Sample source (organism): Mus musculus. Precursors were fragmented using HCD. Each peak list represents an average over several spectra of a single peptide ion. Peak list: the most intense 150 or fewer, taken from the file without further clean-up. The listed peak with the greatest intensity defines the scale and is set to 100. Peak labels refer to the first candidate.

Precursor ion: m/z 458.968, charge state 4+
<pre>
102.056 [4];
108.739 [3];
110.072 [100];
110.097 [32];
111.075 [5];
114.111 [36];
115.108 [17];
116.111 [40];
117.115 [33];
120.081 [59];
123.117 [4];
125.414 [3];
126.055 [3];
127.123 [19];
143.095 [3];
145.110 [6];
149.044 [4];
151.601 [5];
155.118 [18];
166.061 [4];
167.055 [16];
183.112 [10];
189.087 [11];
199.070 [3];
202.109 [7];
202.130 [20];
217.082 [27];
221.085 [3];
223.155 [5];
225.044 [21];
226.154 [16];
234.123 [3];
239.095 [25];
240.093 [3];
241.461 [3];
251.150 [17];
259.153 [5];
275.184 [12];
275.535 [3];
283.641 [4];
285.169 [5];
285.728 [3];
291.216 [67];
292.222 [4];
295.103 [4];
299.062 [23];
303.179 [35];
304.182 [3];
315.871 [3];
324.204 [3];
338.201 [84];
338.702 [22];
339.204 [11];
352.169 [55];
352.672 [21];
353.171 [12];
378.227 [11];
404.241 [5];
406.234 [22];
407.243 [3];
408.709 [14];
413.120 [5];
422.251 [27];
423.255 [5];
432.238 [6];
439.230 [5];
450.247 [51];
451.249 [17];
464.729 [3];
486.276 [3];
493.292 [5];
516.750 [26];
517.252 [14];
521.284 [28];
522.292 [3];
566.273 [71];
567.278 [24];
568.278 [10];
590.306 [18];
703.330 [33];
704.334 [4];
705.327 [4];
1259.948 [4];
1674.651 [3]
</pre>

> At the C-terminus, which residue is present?
K (lysine).

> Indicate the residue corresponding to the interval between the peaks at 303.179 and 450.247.
Observed difference: 147.068. Matching residue: phenylalanine (F). Residue mass: 147.068.

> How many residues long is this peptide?
It has 13 residues.

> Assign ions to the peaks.
291.216 [y1 +K(itraq4)] | 566.273 [y3 +C(cam)D] | 283.641 [y3^2] | 703.330 [y4 +H] | 352.169 [y4^2] | 408.709 [y5^2 +L] | 516.750 [y7^2 +SE] | 202.130 [b1 +(itraq4)-G] | 303.179 [b2 +T] | 450.247 [b3 +F] | 521.284 [b4 +A] | 285.169 [b2-18] | 432.238 [b3-18] | 590.306 [b5-98] | 275.184 [a2] | 422.251 [a3] | 493.292 [a4] | 189.087 [int(SE-28)] | 199.070 [int(SE-18)] | 217.082 [int(SE)] | 223.155 [int(LH-28)] | 251.150 [int(LH)] | 413.120 [int(HC(cam)D)] | 102.056 [immonium E] | 110.072 [immonium H] | 120.081 [immonium F] | 145.110 [whole tag] | 114.111 [reporter ion] | 115.108 [reporter ion] | 116.111 [reporter ion] | 117.115 [reporter ion] | 111.075 [immonium H iso1] | 292.222 [y1 iso1] | 304.182 [b2 iso1] | 352.672 [y4^2 iso1] | 353.171 [y4^2 iso2] | 423.255 [a3 iso1] | 451.249 [b3 iso1] | 517.252 [y7^2 iso1] | 522.292 [b4 iso1] | 567.278 [y3 iso1] | 568.278 [y3 iso2] | 704.334 [y4 iso1]

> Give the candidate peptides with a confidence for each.
(itraq4)-GTFAS(ph)LSELHC(cam)DK(itraq4)
Confidence: fairly high, 95%
Competing matches: (itraq4)-GTFASLS(ph)ELHC(cam)DK(itraq4) (very low, 5%)

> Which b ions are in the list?
b1, b2, b3 and b4.